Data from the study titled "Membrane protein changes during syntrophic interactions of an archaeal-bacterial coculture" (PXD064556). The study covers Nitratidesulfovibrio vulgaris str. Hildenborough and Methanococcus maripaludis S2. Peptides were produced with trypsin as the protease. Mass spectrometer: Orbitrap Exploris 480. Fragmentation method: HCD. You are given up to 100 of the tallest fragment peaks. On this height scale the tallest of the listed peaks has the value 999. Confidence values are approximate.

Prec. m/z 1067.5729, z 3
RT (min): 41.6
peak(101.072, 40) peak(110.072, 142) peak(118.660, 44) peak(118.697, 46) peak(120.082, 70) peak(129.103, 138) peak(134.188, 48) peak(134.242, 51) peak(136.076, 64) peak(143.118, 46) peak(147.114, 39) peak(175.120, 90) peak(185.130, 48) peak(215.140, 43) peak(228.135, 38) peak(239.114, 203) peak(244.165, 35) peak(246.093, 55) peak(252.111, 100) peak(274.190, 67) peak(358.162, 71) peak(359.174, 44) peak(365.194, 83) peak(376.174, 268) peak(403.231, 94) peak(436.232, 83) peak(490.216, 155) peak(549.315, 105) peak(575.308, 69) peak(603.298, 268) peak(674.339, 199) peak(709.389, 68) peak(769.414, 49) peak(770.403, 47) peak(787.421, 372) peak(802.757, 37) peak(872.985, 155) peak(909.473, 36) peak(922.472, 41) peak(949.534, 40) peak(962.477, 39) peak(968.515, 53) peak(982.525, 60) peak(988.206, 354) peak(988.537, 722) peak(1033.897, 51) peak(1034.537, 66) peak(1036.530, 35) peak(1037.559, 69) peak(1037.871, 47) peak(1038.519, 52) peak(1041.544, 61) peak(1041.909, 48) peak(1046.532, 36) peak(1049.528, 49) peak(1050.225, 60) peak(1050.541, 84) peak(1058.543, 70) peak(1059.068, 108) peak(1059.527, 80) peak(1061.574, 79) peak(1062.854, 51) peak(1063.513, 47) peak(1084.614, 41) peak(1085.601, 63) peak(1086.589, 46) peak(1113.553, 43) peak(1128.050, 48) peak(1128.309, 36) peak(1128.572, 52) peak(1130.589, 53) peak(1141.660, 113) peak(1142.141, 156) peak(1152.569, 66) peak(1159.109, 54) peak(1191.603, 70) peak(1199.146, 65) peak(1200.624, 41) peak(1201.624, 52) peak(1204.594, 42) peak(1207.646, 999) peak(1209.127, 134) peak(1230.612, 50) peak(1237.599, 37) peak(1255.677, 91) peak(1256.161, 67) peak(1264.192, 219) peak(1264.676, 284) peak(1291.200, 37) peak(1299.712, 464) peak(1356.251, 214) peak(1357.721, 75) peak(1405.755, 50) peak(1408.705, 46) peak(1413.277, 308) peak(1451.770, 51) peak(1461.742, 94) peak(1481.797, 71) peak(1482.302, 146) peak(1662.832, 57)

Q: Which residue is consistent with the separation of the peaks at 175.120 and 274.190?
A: With a residue mass of 99.068, valine (V) matches the gap of 99.070.

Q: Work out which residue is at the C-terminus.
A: Arginine (R)

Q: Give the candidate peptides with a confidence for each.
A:
  THHNIALPGGMVLDVVEPLRELYKDEVR [99%]

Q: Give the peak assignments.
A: y1 at 175.120 | y2 at 274.190 | y3 at 403.231 | y9 at 1207.646 | y11++ at 709.389 | y14++ at 872.985 | y19++ at 1130.589 | y20++ at 1159.109 | y22++ at 1264.192 | y23++ at 1299.712 | y24++ at 1356.251 | y25++ at 1413.277 | y26++ at 1481.797 | y26+++ at 988.206 | b2 at 239.114 | b3 at 376.174 | b4 at 490.216 | b5 at 603.298 | b6 at 674.339 | b7 at 787.421 | y21-NH3++ at 1199.146 | y22-NH3++ at 1255.677 | y23-NH3++ at 1291.200 | b3-H2O at 358.162 | b7-H2O at 769.414 | b7-NH3 at 770.403 | b19-H2O++ at 988.537 | a5 at 575.308 | precursor-H2O+++ at 1061.574 | internal IA at 185.130 | internal NI at 228.135 | internal GGM at 246.093 | internal HN at 252.111 | internal HNI at 365.194 | internal HNIA at 436.232 | imm(H) at 110.072 | imm(Y) at 136.076 | y26++ iso1 at 1482.302